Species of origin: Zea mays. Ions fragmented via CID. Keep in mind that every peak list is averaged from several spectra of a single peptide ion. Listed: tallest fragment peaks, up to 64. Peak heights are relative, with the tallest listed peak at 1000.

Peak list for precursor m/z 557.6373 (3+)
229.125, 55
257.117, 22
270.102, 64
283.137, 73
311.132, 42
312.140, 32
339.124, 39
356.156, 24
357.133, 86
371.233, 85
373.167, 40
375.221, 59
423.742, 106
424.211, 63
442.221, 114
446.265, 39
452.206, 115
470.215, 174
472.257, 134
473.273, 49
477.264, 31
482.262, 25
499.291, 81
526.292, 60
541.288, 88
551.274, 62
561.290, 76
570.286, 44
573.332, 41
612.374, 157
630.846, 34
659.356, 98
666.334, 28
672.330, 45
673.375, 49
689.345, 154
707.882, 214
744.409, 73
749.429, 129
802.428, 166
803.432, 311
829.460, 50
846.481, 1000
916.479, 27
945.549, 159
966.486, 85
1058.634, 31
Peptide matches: {"GAGAPGDSLVPHLQPVR": "99%"}
Modifications: none
Bonds covered: 11 of 16
Peak annotations: 371.233 = y(3), 499.291 = y(4), 612.374 = y(5), 749.429 = y(6), 375.221 = y(6)^2, 846.481 = y(7), 423.742 = y(7)^2, 945.549 = y(8), 473.273 = y(8)^2, 1058.634 = y(9), 573.332 = y(10)^2, 630.846 = y(11)^2, 659.356 = y(12)^2, 707.882 = y(13)^2, 257.117 = b(4), 482.262 = y(4)-NH3, 829.460 = y(7)-NH3, 229.125 = a(4), 270.102 = PGD internal, 283.137 = GAPG internal, 357.133 = PGDS internal, 373.167 = GDSL internal, 470.215 = PGDSL internal